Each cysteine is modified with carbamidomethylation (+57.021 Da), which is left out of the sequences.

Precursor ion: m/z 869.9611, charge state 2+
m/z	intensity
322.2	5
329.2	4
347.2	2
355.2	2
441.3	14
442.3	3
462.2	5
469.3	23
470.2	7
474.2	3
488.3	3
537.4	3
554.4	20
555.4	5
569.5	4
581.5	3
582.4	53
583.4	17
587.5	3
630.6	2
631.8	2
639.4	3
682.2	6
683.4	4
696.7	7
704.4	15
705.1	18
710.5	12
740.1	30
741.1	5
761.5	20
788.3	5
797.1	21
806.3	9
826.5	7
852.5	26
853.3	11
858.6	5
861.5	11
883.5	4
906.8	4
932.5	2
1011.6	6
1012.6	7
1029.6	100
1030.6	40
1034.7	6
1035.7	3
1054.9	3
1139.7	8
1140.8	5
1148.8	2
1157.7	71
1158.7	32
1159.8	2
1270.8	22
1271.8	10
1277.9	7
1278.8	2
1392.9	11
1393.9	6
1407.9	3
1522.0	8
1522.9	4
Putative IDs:
1) FIAHIKPVQNEDEAK, probability 99%
Formula: C78H123N21O24; Theoretical neutral mass: 1737.9050 Da; Mass error: +1.5 ppm; Share of listed intensity explained: 76%; Bonds covered: 12 of 14
Annotation: y3+ (347.2), y4+ (462.2), y8+ (932.5), y9+ (1029.6), y10+ (1157.7), y11+ (1270.8), y12+ (1407.9), y12++ (704.4), y13++ (740.1), b4+ (469.3), b5+ (582.4), b6+ (710.5), b8+ (906.8), b9+ (1034.7), b10+ (1148.8), b11+ (1277.9), b12+ (1392.9), b13+ (1522.0), b13++ (761.5), y3-H2O+ (329.2), y9-H2O+ (1011.6), y9-NH3+ (1012.6), y10-H2O+ (1139.7), a4+ (441.3), a5+ (554.4), b4+ isotope (470.2), b5+ isotope (583.4), y9+ isotope (1030.6), b9+ isotope (1035.7), y10-H2O+ isotope (1140.8), y10+ isotope (1158.7), y11+ isotope (1271.8), b11+ isotope (1278.8), b12+ isotope (1393.9), b13+ isotope (1522.9)

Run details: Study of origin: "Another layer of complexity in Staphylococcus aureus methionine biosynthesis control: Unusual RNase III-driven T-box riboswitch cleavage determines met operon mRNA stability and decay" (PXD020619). The biological source of the sample is Staphylococcus aureus subsp. aureus str. Newman. Sample conditions: strain: Newman; material: cells; medium: chemically defined medium without methionine; treatment: methionine addition after methionine deprivation; dose: 10 mM methionine. Enzyme used for proteolysis: trypsin. MS2 resolution: low (0.5 m/z tolerance).